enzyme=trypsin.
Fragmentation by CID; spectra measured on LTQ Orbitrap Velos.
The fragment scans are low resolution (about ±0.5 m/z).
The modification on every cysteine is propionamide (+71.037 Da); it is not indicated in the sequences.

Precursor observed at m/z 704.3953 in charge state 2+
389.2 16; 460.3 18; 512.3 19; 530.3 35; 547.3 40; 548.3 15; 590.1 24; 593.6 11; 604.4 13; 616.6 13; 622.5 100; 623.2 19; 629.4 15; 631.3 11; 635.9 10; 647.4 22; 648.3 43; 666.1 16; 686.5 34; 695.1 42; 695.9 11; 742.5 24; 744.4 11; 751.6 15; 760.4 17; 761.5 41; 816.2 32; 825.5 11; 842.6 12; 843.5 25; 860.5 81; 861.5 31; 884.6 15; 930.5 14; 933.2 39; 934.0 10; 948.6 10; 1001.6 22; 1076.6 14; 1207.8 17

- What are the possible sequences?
  TVFTVVLTSAGANK (0.99)

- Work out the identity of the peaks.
  389.2 is y4; 460.3 is y5; 547.3 is y6; 648.3 is y7; 761.5 is y8; 860.5 is y9; 1207.8 is y12; 604.4 is y12^2+; 548.3 is b5; 647.4 is b6; 760.4 is b7; 948.6 is b9; 1076.6 is b11; 631.3 is y7-17; 744.4 is y8-17; 629.4 is b6-18; 742.5 is b7-18; 930.5 is b9-18; 1001.6 is b10-18; 530.3 is b5-18 or y6-17; 843.5 is b8-18 or y9-17; 695.1 is parent-18^2+

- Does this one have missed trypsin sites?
  None present.